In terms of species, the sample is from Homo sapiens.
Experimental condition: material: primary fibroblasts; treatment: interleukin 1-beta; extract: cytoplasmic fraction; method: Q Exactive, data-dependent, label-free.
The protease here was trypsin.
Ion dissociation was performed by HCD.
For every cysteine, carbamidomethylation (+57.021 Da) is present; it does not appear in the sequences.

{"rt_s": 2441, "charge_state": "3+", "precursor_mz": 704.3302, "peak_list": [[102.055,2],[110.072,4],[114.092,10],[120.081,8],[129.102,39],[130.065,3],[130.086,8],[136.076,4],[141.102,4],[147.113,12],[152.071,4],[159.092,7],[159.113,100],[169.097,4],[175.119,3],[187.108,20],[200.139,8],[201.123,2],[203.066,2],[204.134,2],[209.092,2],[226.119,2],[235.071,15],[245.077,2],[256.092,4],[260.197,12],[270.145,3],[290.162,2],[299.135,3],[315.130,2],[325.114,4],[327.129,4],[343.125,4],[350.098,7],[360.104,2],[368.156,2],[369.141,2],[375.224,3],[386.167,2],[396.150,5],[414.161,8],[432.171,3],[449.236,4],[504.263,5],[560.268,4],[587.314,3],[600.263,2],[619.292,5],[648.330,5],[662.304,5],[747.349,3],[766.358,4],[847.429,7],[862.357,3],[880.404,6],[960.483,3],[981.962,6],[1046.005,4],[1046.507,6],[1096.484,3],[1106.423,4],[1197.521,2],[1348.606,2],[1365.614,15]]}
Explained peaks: 147.113 y(1) +K, 260.197 y(2) +L, 375.224 y(3) +D, 504.263 y(4) +E, 619.292 y(5) +D, 766.358 y(6) +F, 880.404 y(7) +N, 1096.484 y(9) +SE, 1197.521 y(10) +T, 1365.614 y(12) +PA, 187.108 b(2) +SV, 129.102 y(1)-H2O, 130.086 y(1)-NH3, 169.097 b(2)-H2O, 600.263 b(7)-H2O, 159.113 a(2), 200.139 internal AK, 203.066 internal SN[Deamidated], 245.077 internal DE, 270.145 internal PAT, 360.104 internal DED, 432.171 internal TSEN, 102.055 imm E, 120.081 imm F
Potential peptides:
1. SVSN[Deamidated]GTAKPATSENFDEDLK, 0.99
Modifications: deamidation on N4 | Molecular formula: C88H139N23O37 | Calculated mass: 2109.9702 Da | Bond coverage: 11 of 19